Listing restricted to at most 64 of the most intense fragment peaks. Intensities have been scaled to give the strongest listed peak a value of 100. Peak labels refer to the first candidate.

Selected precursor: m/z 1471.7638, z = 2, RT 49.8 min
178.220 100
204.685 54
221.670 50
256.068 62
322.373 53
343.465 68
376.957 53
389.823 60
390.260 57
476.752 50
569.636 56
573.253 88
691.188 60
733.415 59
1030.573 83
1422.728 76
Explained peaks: {"733.415": "y7+", "1030.573": "y10+ +PLS", "1422.728": "y13+ +FNM", "573.253": "b5+"}
Match: DVDKDPLLGSNPAVVFNMPLSSGLLTDK
Confidence: weak, 60%

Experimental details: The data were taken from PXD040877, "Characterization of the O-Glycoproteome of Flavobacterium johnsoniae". Sample: Flavobacterium johnsoniae UW101. Sample conditions: strain: UW101; extract: SDS-PAGE gel bands, trypsin digest. Peptides were produced with trypsin as the protease. Which instrument? Orbitrap Fusion Lumos.